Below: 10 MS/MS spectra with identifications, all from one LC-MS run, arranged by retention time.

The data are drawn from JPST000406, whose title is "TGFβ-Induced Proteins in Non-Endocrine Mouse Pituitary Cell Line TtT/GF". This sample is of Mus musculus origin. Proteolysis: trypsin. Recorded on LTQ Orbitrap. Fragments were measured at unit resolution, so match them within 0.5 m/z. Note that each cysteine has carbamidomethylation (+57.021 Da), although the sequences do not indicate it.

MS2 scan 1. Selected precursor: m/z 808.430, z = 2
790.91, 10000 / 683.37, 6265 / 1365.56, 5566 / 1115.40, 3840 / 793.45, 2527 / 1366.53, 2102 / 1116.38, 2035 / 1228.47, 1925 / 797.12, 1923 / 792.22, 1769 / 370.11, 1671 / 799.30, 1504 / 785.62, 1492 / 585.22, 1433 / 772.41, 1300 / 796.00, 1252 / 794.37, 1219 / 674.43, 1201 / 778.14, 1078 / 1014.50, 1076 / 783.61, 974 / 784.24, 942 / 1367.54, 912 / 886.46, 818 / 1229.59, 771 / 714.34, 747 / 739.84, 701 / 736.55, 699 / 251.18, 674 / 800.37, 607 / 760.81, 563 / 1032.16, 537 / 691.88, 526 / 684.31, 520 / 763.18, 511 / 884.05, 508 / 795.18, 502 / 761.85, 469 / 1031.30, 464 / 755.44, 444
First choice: HIHITQATETTTTR(+6)
Certainty: confident
Peak annotations: 585.22 = y5, 714.34 = y6 +E, 886.46 = y8 +AT, 1014.50 = y9 +Q, 1115.40 = y10 +T, 1228.47 = y11 +I, 1365.56 = y12 +H, 683.37 = y12²⁺, 739.84 = y13²⁺ +I, 251.18 = b2 +HI, 1031.30 = b9, 674.43 = y12-H2O²⁺, 370.11 = b3-H2O, 784.24 = b7-NH3, 799.30 = precursor-H2O²⁺, 1116.38 = y10 13C, 1229.59 = y11 13C, 1366.53 = y12 13C

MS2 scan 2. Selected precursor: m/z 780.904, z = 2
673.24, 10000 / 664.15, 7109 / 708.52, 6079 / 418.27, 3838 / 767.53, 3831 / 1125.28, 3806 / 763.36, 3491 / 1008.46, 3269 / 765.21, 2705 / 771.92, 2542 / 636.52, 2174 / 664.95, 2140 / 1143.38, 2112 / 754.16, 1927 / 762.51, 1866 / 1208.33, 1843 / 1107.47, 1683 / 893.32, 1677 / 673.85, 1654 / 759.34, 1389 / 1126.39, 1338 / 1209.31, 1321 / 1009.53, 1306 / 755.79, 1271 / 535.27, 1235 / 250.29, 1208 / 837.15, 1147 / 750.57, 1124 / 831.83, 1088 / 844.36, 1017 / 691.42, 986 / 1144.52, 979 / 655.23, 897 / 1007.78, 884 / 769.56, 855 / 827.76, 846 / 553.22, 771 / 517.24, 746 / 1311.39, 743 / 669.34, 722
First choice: SQHTVDTTSSVPAPK(+6)
Certainty: confident
Peak annotations: 250.29 = y2 +PK(+6), 418.27 = y4 +PA, 517.24 = y5 +V, 691.42 = y7 +SS, 893.32 = y9 +TT, 1008.46 = y10 +D, 1107.47 = y11 +V, 1208.33 = y12 +T, 673.24 = y13²⁺ +H, 553.22 = b5, 1143.38 = b11, 1311.39 = b13 +PA, 535.27 = b5-H2O, 1125.28 = b11-H2O, 771.92 = precursor-H2O²⁺, 1009.53 = y10 13C, 1144.52 = b11 13C, 1209.31 = y12 13C

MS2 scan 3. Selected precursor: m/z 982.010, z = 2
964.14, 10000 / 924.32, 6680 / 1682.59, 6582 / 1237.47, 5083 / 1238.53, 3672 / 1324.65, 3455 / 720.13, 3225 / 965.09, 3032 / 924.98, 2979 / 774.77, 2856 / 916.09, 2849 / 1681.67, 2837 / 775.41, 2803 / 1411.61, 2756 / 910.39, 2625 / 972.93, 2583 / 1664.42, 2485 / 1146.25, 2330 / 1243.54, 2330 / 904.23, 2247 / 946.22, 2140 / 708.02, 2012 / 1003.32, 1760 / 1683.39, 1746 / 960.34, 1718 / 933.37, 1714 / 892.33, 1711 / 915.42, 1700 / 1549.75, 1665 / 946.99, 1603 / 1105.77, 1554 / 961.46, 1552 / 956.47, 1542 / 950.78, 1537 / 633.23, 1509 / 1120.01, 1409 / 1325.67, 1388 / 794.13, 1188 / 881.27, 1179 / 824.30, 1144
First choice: DSLVHSSPHVALSHVDTR(+6)
Certainty: confident
Peak annotations: 633.23 = y5, 720.13 = y6 +S, 904.23 = y8 +AL, 1003.32 = y9 +V, 1237.47 = y11 +PH, 1324.65 = y12 +S, 1411.61 = y13 +S, 824.30 = y15²⁺ +VH, 924.32 = y17²⁺ +SL, 960.34 = b9, 1243.54 = b12 +VAL, 1681.67 = b16, 708.02 = b7-H2O, 774.77 = y14²⁺ or b15-H2O²⁺, 972.93 = precursor-H2O²⁺, 1238.53 = y11 13C, 1325.67 = y12 13C

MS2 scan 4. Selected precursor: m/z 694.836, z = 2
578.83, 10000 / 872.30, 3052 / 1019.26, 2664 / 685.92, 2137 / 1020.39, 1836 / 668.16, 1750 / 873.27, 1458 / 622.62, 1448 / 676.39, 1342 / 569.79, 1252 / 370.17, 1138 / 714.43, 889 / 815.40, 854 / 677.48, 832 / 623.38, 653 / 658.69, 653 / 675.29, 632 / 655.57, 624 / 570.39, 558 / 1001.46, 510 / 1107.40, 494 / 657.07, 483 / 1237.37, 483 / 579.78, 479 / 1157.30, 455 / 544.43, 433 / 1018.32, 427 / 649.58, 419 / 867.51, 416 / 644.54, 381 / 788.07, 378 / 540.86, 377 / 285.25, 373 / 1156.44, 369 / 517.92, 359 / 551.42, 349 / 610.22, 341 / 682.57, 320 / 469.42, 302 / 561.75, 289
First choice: TMHFGTPTAYEK(+6)
Certainty: confident
Peak annotations: 714.43 = y6, 815.40 = y7 +T, 872.30 = y8 +G, 1019.26 = y9 +F, 1156.44 = y10 +H, 578.83 = y10²⁺, 644.54 = y11²⁺ +M, 370.17 = b3 +TMH, 675.29 = b6 +FGT, 1107.40 = b10, 1001.46 = y9-H2O, 569.79 = y10-H2O²⁺, 685.92 = precursor-H2O²⁺, 1020.39 = y9 13C

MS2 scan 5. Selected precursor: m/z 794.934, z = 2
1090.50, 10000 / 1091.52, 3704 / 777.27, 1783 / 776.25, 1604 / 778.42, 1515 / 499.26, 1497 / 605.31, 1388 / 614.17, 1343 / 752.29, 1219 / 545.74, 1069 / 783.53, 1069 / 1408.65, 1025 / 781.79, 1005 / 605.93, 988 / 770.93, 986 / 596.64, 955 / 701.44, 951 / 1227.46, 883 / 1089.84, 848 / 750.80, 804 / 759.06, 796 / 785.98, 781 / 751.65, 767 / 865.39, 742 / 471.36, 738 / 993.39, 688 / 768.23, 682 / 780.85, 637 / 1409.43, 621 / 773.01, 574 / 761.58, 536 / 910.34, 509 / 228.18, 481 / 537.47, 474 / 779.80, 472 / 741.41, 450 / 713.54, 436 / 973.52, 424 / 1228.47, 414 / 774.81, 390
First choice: YVVHPQISALNADR(+6)
Certainty: confident
Peak annotations: 752.29 = y7, 865.39 = y8 +I, 993.39 = y9 +Q, 1090.50 = y10 +P, 1227.46 = y11 +H, 614.17 = y11²⁺, 713.54 = y13²⁺ +VV, 499.26 = b4, 1408.65 = b13, 605.31 = y11-H2O²⁺, 545.74 = y10²⁺ or b10-H2O²⁺, 785.98 = precursor-H2O²⁺, 1091.52 = y10 13C, 1228.47 = y11 13C

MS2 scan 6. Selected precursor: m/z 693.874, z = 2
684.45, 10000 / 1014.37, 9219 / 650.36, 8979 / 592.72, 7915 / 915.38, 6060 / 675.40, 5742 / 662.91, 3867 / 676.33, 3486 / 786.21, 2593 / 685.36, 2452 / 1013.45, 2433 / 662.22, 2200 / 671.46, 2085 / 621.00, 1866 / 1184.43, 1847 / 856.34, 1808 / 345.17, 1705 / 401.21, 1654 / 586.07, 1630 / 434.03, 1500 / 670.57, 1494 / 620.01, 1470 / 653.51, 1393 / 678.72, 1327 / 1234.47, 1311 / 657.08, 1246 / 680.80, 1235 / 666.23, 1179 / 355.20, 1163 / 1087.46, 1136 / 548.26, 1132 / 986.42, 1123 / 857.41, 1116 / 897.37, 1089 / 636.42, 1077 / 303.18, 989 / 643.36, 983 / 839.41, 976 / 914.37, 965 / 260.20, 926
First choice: TTGIVETHFTFK(+6)
Certainty: confident
Peak annotations: 401.21 = y3 +TFK(+6), 548.26 = y4 +F, 786.21 = y6 +TH, 915.38 = y7 +E, 1014.37 = y8 +V, 1184.43 = y10 +GI, 592.72 = y10²⁺, 643.36 = y11²⁺ +T, 260.20 = b3 +TTG, 839.41 = b8, 986.42 = b9 +F, 1087.46 = b10 +T, 1234.47 = b11 +F, 897.37 = y7-H2O, 355.20 = b4-H2O, 345.17 = a4, 684.45 = precursor-H2O²⁺

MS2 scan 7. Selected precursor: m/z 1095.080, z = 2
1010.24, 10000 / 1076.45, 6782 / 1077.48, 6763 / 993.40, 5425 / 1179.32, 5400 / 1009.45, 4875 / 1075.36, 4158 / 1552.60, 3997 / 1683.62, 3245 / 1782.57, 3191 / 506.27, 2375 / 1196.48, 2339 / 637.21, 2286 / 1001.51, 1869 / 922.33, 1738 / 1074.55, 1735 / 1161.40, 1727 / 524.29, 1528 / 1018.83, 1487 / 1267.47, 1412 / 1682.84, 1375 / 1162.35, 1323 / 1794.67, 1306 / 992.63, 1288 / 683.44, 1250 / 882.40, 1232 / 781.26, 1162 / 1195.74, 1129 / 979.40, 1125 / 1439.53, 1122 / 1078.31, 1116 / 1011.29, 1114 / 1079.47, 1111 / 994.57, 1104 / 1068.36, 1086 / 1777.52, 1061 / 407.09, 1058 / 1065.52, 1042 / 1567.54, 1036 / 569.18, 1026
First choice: LGHVVMGNNAVSPYQQVIEK(+6)
Certainty: confident
Peak annotations: 1010.24 = y8, 1196.48 = y10 +VS, 1267.47 = y11 +A, 1552.60 = y14 +GNN, 1683.62 = y15 +M, 1782.57 = y16 +V, 407.09 = b4, 506.27 = b5 +V, 637.21 = b6 +M, 922.33 = b9 +GNN, 993.40 = b10 +A, 1179.32 = b12 +VS, 1439.53 = b14 +PY, 1567.54 = b15 +Q, 1794.67 = b17 +QV, 1018.83 = b19²⁺ +IE, 1074.55 = b11-H2O, 1075.36 = b11-NH3, 1161.40 = b12-H2O, 994.57 = b10 13C, 1011.29 = y8 13C

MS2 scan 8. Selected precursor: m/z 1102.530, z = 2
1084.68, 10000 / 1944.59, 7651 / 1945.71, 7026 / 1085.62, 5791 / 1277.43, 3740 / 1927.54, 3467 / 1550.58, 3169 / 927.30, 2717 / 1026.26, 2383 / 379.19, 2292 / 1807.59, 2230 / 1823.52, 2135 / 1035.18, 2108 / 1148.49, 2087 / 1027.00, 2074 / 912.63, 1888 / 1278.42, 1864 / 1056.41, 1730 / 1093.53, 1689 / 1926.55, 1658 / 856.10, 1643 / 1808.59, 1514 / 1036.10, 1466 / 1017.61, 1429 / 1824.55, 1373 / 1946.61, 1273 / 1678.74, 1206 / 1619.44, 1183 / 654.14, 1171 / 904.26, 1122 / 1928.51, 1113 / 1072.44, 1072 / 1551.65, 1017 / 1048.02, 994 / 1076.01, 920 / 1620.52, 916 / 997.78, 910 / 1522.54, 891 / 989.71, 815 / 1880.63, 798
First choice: R(+6)PHETGGYMLECLCLGNGK(+6)
Certainty: confident
Peak annotations: 654.14 = y6, 927.30 = y8 +CL, 1056.41 = y9 +E, 1678.74 = y15, 1807.59 = y16 +E, 1944.59 = y17 +H, 904.26 = b8, 1035.18 = b9 +M, 1148.49 = b10 +L, 1277.43 = b11 +E, 1550.58 = b13 +CL, 1823.52 = b15 +CL, 1880.63 = b16 +G, 997.78 = b17²⁺ +N, 1026.26 = b18²⁺ +G, 379.19 = b3-H2O, 1522.54 = a13, 1093.53 = precursor-H2O²⁺, 1036.10 = b9 13C, 1278.42 = b11 13C, 1551.65 = b13 13C, 1808.59 = y16 13C, 1824.55 = b15 13C, 1945.71 = y17 13C

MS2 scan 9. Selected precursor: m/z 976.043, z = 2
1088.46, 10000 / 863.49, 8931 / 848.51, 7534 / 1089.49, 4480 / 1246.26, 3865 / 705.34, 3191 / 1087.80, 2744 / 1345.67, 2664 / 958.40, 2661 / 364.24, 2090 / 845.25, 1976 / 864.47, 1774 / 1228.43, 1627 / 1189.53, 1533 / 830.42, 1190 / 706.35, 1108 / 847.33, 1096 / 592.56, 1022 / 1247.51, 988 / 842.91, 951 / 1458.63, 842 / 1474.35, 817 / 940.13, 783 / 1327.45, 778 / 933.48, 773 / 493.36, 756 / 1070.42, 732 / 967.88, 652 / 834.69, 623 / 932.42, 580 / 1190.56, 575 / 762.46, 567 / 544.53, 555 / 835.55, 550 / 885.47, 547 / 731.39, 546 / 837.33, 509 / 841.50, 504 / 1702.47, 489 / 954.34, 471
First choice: LHIIEVGTPPTGNQPFPK(+6)
Certainty: probable
Peak annotations: 1088.46 = y10, 544.53 = y10²⁺, 1189.53 = y11 +T, 1246.26 = y12 +G, 1345.67 = y13 +V, 364.24 = b3 +LHI, 705.34 = b6 +IEV, 762.46 = b7 +G, 863.49 = b8 +T, 1070.42 = y10-H2O, 1228.43 = y12-H2O, 1327.45 = y13-H2O, 845.25 = b8-H2O, 932.42 = a9, 706.35 = b6 13C, 864.47 = b8 13C, 1089.49 = y10 13C, 1190.56 = y11 13C

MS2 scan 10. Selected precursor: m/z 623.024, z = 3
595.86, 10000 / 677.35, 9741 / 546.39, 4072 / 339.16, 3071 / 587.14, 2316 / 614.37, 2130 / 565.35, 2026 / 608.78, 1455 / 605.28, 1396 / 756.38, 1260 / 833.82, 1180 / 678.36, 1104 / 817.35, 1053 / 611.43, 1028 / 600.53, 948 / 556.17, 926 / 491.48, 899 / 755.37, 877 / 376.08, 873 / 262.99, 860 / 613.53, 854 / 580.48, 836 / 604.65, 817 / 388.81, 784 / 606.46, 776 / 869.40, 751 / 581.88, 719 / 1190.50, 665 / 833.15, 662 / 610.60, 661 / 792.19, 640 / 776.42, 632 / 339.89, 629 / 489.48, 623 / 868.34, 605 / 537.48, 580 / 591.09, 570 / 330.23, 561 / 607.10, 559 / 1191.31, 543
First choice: QYLHLPPEIVPASLQR(+6)
Certainty: probable
Peak annotations: 580.48 = y5, 677.35 = y6 +P, 339.16 = y6²⁺, 776.42 = y7 +V, 388.81 = y7²⁺, 607.10 = y11²⁺, 546.39 = b9²⁺, 1190.50 = b10 +V, 595.86 = b10²⁺, 537.48 = b9-H2O²⁺, 678.36 = y6 13C, 1191.31 = b10 13C